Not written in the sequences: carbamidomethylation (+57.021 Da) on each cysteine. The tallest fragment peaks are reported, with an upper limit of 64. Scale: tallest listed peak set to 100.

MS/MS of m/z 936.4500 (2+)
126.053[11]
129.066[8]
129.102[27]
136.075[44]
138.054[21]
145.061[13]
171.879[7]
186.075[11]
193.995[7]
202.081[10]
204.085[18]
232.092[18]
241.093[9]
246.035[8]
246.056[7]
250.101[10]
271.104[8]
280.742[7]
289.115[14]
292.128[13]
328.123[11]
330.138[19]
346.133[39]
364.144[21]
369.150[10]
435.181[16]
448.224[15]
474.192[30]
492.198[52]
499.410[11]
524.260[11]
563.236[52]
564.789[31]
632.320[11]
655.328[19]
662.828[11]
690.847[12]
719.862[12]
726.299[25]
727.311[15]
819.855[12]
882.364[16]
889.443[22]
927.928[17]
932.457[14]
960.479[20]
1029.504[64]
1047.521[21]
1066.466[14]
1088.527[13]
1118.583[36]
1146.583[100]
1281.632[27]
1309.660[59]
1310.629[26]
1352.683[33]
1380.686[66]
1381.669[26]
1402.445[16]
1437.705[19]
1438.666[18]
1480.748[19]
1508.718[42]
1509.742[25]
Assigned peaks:
129.07,GA internal
136.08,immonium Y
145.06,y(2)-H2O
202.08,GGS internal
232.09,y(3)-H2O
250.10,y(3)
289.12,y(4)-H2O
292.13,b(3)
346.13,y(5)-H2O
364.14,y(5)
435.18,y(6)
448.22,b(4)
474.19,y(7)-H2O
492.20,y(7)
524.26,b(11)++
563.24,y(8)
564.79,b(12)-H2O++
655.33,b(13)++
690.85,b(14)++
726.30,y(9)
889.44,b(9)
927.93,precursor-NH3++
960.48,b(10)
1029.50,b(11)-H2O
1047.52,b(11)
1118.58,a(12)
1146.58,b(12)
1309.66,b(13)
1352.68,a(14)
1380.69,b(14)
1437.71,b(15)
1480.75,a(16)
1508.72,b(16)
Best candidate: YGARPVSSAASVYAGAGGSGS
Confidence in the match: 0.99
Elemental formula: C79H122N24O29
Theoretical neutral mass: 1870.8810 Da
Error: +2.4 ppm
Share of listed intensity explained: 68%
Protein: Keratin, type I cytoskeletal 18 (KRT18, P05783)
Precursor neutral mass: 1870.885 Da
Order not shown by the fragments: Y1-A3, P5-A9, S19-S21

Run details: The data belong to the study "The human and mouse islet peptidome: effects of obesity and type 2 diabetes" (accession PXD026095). The study's record names Homo sapiens and Mus musculus. Prep note: protease digestion skipped. The spectra were recorded on Q Exactive.